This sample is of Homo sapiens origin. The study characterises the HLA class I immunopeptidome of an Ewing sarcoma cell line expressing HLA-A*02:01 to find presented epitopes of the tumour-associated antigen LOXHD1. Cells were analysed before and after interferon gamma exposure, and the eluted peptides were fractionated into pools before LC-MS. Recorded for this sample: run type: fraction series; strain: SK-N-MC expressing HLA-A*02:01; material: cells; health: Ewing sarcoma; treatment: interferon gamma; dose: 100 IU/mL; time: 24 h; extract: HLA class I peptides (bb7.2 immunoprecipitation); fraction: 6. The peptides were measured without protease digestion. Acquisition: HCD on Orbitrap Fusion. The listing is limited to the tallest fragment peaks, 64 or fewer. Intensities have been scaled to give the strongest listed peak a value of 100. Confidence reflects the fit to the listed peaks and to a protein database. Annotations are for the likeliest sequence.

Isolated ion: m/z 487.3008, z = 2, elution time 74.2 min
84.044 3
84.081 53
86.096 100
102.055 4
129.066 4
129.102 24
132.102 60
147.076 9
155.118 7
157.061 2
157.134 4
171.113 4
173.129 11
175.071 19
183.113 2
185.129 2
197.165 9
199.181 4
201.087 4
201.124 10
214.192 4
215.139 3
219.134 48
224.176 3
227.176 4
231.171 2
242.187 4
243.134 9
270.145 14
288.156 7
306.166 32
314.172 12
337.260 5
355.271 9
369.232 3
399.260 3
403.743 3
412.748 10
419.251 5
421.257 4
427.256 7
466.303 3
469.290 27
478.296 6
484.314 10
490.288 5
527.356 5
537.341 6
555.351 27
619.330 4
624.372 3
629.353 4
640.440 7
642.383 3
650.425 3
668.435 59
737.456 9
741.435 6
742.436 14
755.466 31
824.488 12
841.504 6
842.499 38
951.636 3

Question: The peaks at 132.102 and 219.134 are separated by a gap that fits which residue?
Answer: The distance between the peaks is 87.032, which fits the residue mass of serine (S), 87.032.

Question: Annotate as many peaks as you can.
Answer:
- y1 +L, 132.102
- y2 +S, 219.134
- y3 +S, 306.166
- y4 +I, 419.251
- y5 +A, 490.288
- y6 +E, 619.330
- b2 +KL, 242.187
- b3 +L, 355.271
- b4 +E, 484.314
- b5 +A, 555.351
- b6 +I, 668.435
- b7 +S, 755.466
- b8 +S, 842.499
- y2-H2O, 201.124
- y3-H2O, 288.156
- b2-H2O, 224.176
- b3-H2O, 337.260
- b4-H2O, 466.303
- b5-H2O, 537.341
- b6-H2O, 650.425
- b7-H2O, 737.456
- b7-H2O^2, 369.232
- b8-H2O, 824.488
- b8-H2O^2, 412.748
- a2, 214.192
- a5, 527.356
- a6, 640.440
- parent-H2O^2, 478.296
- int SS-CO, 147.076
- int SS-H2O, 157.061
- int AI-CO, 157.134
- int SS, 175.071
- int AI, 185.129
- int LL-CO, 199.181
- int EA, 201.087
- int LE-CO, 215.139
- int LL, 227.176
- int LE, 243.134
- int LEA, 314.172
- int LLEA, 427.256
- immonium E-H2O, 84.044
- immonium K-NH3, 84.081
- immonium L/I, 86.096
- immonium E, 102.055

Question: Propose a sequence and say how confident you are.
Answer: KLLEAISSL
ID confidence: 99%

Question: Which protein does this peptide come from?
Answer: U3 small nucleolar RNA-associated protein 14 homolog A (UTP14A, Q9BVJ6), residues 45 to 53.

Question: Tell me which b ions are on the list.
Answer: b2, b3, b4, b5, b6, b7 and b8.